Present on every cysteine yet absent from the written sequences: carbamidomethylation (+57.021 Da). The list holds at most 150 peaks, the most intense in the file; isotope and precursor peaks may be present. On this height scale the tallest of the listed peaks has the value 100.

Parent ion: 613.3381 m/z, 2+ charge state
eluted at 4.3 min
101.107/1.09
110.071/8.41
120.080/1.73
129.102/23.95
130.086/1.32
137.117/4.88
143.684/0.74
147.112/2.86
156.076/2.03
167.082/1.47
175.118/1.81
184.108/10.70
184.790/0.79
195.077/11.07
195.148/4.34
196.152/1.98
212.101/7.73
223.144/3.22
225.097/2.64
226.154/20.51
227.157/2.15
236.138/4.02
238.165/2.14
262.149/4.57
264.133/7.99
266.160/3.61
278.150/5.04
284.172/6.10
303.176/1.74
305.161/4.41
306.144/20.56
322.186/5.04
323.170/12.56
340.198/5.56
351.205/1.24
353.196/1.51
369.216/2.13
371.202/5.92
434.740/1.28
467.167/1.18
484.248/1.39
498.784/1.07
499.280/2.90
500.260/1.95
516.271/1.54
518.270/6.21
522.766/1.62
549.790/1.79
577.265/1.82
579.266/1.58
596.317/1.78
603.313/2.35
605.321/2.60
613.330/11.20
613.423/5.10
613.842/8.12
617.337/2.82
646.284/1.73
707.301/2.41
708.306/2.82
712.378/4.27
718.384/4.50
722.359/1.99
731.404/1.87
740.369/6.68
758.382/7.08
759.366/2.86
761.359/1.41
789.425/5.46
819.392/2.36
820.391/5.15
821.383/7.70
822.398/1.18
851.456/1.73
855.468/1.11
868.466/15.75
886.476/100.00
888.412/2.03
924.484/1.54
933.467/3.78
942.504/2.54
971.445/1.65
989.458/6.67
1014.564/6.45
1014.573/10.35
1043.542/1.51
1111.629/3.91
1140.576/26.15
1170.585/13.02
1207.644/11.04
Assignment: NPKPATVFSHK
Match confidence: 0.99
Elemental formula: C56H88N16O15 | Error: +0.1 ppm | Matched intensity: 56% | Bond coverage: 10 of 10
Annotation: imm(K) = 101.107; imm(H) = 110.071; imm(F) = 120.080; y1-H2O = 129.102; y1-NH3 = 130.086; y1 = 147.112; a2 = 184.108; b2-NH3 = 195.077; b2 = 212.101; SH internal = 225.097; PK internal = 226.154; PK internal 13C = 227.157; y2-H2O = 266.160; y2 = 284.172; b3-H2O = 322.186; b3-NH3 = 323.170; b3 = 340.198; y3-H2O = 353.196; y3 = 371.202; y8-H2O++ = 434.740; y9-H2O++ = 498.784; y9-NH3++ = 499.280; y4-H2O = 500.260; y4 = 518.270; PATVFS internal = 603.313; y5 = 617.337; y6 = 718.384; y7 = 789.425; b8 = 855.468; y8-H2O = 868.466; y8 = 886.476; b9-H2O = 924.484; b9 = 942.504; y9 = 1014.573; y10 = 1111.629

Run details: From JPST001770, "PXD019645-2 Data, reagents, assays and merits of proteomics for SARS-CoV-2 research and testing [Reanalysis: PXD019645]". Enzyme used for proteolysis: trypsin. Instrument | Orbitrap Fusion Lumos.